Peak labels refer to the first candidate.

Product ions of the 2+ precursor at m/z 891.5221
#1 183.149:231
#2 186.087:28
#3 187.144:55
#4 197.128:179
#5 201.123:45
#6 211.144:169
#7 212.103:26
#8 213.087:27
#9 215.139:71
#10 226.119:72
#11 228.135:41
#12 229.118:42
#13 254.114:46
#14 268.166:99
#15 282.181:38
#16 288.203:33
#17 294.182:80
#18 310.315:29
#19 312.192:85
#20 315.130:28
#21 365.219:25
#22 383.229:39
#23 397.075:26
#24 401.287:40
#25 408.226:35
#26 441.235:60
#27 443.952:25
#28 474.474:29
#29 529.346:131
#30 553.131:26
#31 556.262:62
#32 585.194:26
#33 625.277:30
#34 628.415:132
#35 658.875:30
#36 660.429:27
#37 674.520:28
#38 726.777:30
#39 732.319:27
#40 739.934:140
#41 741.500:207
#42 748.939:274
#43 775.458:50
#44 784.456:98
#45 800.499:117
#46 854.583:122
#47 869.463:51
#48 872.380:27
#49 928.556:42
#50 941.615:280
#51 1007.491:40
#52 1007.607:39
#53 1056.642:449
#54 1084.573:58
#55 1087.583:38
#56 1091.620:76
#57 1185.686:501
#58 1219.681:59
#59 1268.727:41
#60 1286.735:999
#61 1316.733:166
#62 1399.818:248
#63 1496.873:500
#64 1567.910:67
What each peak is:
m/z 183.15: internal-PL-28
m/z 187.14: a2
m/z 197.13: b2-18
m/z 201.12: internal-SL
m/z 211.14: internal-PL
m/z 215.14: b2
m/z 228.14: internal-VQ
m/z 268.17: b3-18
m/z 282.18: internal-APL
m/z 288.20: y2
m/z 294.18: internal-PLT-18
m/z 312.19: internal-PLT
m/z 365.22: b4-18
m/z 383.23: b4
m/z 401.29: y3
m/z 441.24: internal-PLTE
m/z 529.35: y4
m/z 556.26: internal-PLTED
m/z 628.42: y5
m/z 739.93: y13-18(2+)
m/z 741.50: y6
m/z 748.94: y13(2+)
m/z 775.46: y14-18(2+)
m/z 784.46: y14(2+)
m/z 854.58: y7
m/z 941.62: y8
m/z 1056.64: y9
m/z 1185.69: y10
m/z 1268.73: y11-18
m/z 1286.74: y11
m/z 1399.82: y12
m/z 1496.87: y13
m/z 1567.91: y14
Leading candidate: LTAPLTEDSLLVQIIR (confidence 0.99)
PTMs: none; Calculated mass: 1781.0299 Da; Error: -0.1 ppm; Intensity explained: 81%; Backbone bonds with an ion: 13 of 15; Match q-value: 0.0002; Precursor neutral mass: 1781.030 Da

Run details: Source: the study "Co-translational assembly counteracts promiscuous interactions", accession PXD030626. The sample material stems from Saccharomyces cerevisiae. Conditions of this sample: material: affinity pull-down eluate. Peptides were produced with trypsin as the protease. Spectra from Orbitrap Fusion Lumos. Processing: isotope clusters collapsed and converted to charge 1; other peaks left as measured.